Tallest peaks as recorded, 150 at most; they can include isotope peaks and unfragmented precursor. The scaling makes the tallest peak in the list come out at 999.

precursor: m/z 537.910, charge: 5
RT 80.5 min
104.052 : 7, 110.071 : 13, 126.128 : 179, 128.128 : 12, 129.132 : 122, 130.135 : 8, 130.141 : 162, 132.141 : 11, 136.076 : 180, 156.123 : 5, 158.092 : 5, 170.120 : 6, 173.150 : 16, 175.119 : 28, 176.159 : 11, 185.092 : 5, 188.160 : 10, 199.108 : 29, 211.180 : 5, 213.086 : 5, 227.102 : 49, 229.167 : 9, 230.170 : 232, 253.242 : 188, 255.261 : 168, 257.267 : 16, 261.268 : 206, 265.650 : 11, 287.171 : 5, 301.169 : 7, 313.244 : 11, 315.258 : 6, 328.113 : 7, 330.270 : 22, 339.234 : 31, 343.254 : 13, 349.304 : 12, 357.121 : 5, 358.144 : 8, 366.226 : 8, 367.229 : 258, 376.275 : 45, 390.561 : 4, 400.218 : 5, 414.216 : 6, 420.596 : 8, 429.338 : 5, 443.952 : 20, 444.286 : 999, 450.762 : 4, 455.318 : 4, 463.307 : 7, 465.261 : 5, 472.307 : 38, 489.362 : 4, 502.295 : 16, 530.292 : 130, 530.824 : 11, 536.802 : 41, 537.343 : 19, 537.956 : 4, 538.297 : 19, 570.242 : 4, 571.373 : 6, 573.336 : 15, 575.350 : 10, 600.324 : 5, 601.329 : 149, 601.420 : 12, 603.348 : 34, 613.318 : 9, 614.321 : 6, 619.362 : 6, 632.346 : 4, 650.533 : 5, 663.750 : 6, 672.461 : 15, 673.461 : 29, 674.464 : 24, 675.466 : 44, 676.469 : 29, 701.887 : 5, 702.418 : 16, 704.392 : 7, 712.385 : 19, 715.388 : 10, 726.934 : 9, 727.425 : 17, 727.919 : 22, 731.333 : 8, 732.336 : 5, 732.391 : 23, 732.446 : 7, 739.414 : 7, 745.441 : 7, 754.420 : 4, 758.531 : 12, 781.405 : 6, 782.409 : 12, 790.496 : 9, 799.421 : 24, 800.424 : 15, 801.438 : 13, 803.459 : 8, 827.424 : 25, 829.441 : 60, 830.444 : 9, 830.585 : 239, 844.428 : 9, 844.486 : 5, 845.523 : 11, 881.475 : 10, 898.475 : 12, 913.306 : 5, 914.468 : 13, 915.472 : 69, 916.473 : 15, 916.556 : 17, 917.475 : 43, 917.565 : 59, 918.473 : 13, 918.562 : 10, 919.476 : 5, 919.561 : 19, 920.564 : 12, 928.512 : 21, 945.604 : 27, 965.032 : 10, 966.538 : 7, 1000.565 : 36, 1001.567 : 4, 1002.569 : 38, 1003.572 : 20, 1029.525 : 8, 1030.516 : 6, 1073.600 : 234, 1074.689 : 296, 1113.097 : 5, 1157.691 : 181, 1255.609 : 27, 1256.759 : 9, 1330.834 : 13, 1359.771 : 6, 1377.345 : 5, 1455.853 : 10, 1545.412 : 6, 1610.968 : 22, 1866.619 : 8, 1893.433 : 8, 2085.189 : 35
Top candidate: (tmt)-HYAPEMNK(tmt)VPDDPK(tmt)K(tmt) [99%]
Mods: a TMT 6/10/11-plex tag on the N-terminus, a TMT 6/10/11-plex tag on K8, a TMT 6/10/11-plex tag on K14 and a TMT 6/10/11-plex tag on K15; Theoretical neutral mass: 2684.5131 Da; Matched intensity: 39%; Bond coverage: 10 of 14; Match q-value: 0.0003; Protein match: Uncharacterized protein (MGAL_10B055727, A0A8B6DMB9); Protein's organism: Mytilus galloprovincialis; Order not fixed by the main ion series: P4-E5, M6-K8, P13-K14
Fragment assignments:
- y1, 376.28
- y3, 830.59
- y4, 945.60
- y5^2, 530.82
- y6, 1157.69
- y7, 1256.76
- y12, 2085.19
- b1, 367.23
- b2, 530.29
- b2^2, 265.65
- b3, 601.33
- b3^2, 301.17
- b5, 827.42
- b5^2, 414.22
- b8^2, 715.39
- a1, 339.23
- a2, 502.30
- a3, 573.34
- int. PDD, 328.11
- int. PEM, 358.14
- int. NK(tmt)V, 571.37
- int. MNK(tmt), 603.35
- int. MNK(tmt)V, 702.42
- int. EMNK(tmt), 732.39
- int. PEMNK(tmt), 829.44
- int. PEMNK(tmt)V, 928.51
- imm(M), 104.05
- imm(H), 110.07
- imm(Y), 136.08
- intact tag, 230.17
- reporter, 126.13
- reporter, 128.13
- reporter, 129.13
- reporter, 130.14
- reporter, 130.14
- int. PEMNK(tmt) M+1, 830.44

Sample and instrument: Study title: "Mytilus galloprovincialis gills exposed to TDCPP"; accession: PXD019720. The sample was sourced from Mytilus galloprovincialis. The sample: run type: fraction series; material: gills; mixed conditions: control, solvent control (acetone) and TDCPP 10 µg/L at 7 and 28 days; extract: high pH reversed-phase peptide fraction; fraction: fraction 5. The sample was digested using trypsin. Instrument used: LTQ Orbitrap Elite.